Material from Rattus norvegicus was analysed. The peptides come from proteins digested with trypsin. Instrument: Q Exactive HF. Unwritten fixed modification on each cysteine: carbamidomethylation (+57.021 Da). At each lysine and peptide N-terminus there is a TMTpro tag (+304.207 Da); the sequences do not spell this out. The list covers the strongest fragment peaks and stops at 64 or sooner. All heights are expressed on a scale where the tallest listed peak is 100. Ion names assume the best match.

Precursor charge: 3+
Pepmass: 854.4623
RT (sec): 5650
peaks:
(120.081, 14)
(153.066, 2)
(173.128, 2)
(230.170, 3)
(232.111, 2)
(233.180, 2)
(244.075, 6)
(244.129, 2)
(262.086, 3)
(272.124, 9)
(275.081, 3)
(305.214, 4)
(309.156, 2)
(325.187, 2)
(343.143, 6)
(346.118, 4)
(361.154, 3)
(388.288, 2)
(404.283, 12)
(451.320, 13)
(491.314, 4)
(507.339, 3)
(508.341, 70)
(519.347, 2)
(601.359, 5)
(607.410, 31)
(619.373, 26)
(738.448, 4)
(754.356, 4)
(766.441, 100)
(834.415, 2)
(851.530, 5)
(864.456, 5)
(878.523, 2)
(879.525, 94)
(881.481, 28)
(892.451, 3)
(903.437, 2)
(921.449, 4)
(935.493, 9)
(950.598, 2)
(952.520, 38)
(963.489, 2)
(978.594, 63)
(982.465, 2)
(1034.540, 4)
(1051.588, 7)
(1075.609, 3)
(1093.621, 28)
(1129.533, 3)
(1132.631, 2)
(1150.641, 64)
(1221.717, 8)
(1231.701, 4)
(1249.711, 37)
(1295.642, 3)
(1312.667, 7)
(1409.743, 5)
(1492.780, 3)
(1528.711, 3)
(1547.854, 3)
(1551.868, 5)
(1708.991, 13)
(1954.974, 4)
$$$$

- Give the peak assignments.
  451.320 y1 | 508.341 y2 | 607.410 y3 | 881.481 y5 | 952.520 y6 | 1051.588 y7 | 1312.667 y9 | 404.283 b1 | 491.314 b2 | 619.373 b3 | 766.441 b4 | 879.525 b5 | 978.594 b6 | 1093.621 b7 | 1150.641 b8 | 1249.711 b9 | 1409.743 b10 | 1954.974 b15 | 864.456 y5-17 | 935.493 y6-17 | 1295.642 y9-17 | 963.489 y15-17^2 | 601.359 b3-18 | 1075.609 b7-18 | 1132.631 b8-18 | 1231.701 b9-18 | 1492.780 b11-18 | 738.448 a4 | 851.530 a5 | 950.598 a6 | 1221.717 a9 | 244.075 CT-18 internal | 262.086 CT internal | 272.124 VDG internal | 275.081 NC internal | 343.143 VCT-18 internal | 346.118 ANC internal | 361.154 VCT internal | 120.081 immonium F | 305.214 tag ion

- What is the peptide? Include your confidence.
  VSQFLVDGVCTVANCVGK (near certain, 99%)

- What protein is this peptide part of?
  Spartin (Spart, E9PT90), residues 505 to 522; number of other genes with the same peptide: 1.

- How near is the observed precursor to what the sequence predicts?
  The m/z should be 854.4619 in theory, so the error is +0.5 ppm.

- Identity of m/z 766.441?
  The signal at m/z 766.441 is annotated b4: the first 4 residues (VSQF), charge 1+.

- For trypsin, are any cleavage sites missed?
  Missed cleavages: none.